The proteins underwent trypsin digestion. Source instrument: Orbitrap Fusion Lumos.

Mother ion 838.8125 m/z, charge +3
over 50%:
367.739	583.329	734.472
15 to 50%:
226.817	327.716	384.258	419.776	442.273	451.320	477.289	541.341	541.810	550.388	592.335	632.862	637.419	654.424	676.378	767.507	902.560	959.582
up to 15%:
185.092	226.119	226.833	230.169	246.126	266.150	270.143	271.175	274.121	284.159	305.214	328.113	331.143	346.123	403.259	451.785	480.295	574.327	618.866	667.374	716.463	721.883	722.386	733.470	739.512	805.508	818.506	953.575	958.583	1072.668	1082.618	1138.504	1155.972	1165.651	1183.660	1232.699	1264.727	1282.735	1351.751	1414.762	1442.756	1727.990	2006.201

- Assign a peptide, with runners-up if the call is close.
  * [TMTpro]-HVLLADETVC[Carbamidomethyl]IGPAPSVK[TMTpro] | secure, 99%

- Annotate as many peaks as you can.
  internal-PS	185.092
internal-GPA	226.119
internal-C[Carbamidomethyl]I-CO	246.126
internal-PAP	266.150
b2^2+	271.175
internal-C[Carbamidomethyl]I	274.121
internal-PSV	284.159
cleaved tag	305.214
b3^2+	327.716
internal-DET-H2O	328.113
internal-C[Carbamidomethyl]IG	331.143
internal-DET	346.123
y4^2+	367.739
b4^2+	384.258
y5^2+	403.259
b5^2+	419.776
b1	442.273
y1	451.320
y6^2+	451.785
b6^2+	477.289
y7^2+	480.295
b2	541.341
b7^2+	541.810
y2	550.388
b8-H2O^2+	583.329
b8^2+	592.335
b9-H2O^2+	632.862
y3	637.419
b3	654.424
y4-H2O	716.463
b10^2+	721.883
b10^2+ 13C	722.386
y4	734.472
a4	739.512
b4	767.507
y5	805.508
y6	902.560
b6	953.575
y7	959.582
y8	1072.668
b7	1082.618
b8-H2O	1165.651
b8	1183.660
y9	1232.699
b9-H2O	1264.727
b9	1282.735
a10	1414.762
b10	1442.756